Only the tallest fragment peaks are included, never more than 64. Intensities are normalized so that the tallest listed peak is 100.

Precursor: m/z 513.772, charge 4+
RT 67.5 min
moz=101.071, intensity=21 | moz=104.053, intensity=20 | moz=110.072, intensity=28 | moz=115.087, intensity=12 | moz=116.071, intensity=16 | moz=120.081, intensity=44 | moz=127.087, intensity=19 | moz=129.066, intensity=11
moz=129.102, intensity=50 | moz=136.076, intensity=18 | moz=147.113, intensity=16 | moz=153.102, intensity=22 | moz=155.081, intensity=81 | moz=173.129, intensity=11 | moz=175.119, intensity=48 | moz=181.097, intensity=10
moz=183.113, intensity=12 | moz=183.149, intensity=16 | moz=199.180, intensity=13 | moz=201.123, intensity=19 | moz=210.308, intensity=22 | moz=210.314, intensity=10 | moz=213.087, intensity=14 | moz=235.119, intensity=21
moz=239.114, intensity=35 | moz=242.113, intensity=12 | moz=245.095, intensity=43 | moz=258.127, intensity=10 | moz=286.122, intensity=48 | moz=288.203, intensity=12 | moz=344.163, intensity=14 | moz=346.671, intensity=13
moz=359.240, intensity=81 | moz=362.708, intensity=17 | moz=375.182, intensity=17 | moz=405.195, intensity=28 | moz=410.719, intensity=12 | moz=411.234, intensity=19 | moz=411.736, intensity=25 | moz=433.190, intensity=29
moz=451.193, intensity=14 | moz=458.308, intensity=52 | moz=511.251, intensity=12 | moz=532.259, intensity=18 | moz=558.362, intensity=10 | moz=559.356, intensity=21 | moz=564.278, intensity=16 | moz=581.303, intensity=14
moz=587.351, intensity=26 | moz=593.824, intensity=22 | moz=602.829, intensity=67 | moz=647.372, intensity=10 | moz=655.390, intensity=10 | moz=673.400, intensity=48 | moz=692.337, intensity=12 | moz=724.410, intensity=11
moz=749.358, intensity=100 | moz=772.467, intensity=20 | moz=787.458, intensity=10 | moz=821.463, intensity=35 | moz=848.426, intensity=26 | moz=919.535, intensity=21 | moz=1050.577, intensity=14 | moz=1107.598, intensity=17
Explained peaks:
175.119,y1+ +R
288.203,y2+ +L
359.240,y3+ +A
458.308,y4+ +V
559.356,y5+ +T
673.400,y6+ +N
772.467,y7+ +V
919.535,y8+ +F
1050.577,y9+ +M
1107.598,y10+ +G
602.829,y11++ +P
239.114,b2+ +TH
451.193,b4+ +PD
564.278,b5+ +L
692.337,b6+ +Q
346.671,b6++
749.358,b7+ +G
375.182,b7++
848.426,b8+ +V
655.390,y6-H2O+
593.824,y11-H2O++
127.087,internal PG-CO
155.081,internal PG
173.129,internal TV-CO
183.113,internal TV-H2O
201.123,internal TV
213.087,internal PD
235.119,internal HP
286.122,internal PGM
433.190,internal PGMF
511.251,internal PDLQG
532.259,internal PGMFV
101.071,Q immonium
104.053,M immonium
110.072,H immonium
120.081,F immonium
What it could be: {"THPDLQGVPGMFVNTVALR": 0.99}
Theoretical neutral mass: 2051.0622 Da
Explained intensity: 67%
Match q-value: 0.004
Observed mass: 2051.059 Da

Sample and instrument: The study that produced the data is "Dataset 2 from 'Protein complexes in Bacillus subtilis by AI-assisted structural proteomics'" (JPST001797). The sample was taken from Bacillus subtilis subsp. subtilis str. 168. Peptides were generated by digestion with trypsin. These spectra were measured on Q Exactive HF.